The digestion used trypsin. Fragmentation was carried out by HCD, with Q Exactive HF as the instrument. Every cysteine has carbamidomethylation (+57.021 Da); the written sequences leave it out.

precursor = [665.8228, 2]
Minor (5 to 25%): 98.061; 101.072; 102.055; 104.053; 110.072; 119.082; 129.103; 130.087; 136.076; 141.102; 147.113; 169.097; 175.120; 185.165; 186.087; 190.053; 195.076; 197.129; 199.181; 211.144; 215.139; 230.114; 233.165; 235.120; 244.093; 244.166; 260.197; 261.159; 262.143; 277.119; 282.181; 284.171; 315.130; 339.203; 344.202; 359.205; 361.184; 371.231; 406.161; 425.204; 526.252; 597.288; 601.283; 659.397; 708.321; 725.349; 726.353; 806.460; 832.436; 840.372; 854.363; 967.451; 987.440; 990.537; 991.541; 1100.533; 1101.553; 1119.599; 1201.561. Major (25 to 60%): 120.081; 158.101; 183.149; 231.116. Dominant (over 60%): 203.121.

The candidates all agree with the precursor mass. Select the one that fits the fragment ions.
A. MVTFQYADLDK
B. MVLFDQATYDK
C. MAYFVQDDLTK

B. Series b and y, matched ions: 4 for A, 11 for B and 1 for C.

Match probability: 0.99
Ions assigned:
- y1, 147.113
- y2, 262.143
- y3, 425.204
- y4, 526.252
- y5, 597.288
- y6, 725.349
- y7, 840.372
- y8, 987.440
- y9, 1100.533
- b2, 231.116
- b3, 344.202
- y1-H2O, 129.103
- y1-NH3, 130.087
- y6-NH3, 708.321
- a2, 203.121
- internal LF-CO, 233.165
- internal DQ, 244.093
- internal LF, 261.159
- internal DQA, 315.130
- immonium Q, 101.072
- immonium M, 104.053
- immonium F, 120.081
- immonium Y, 136.076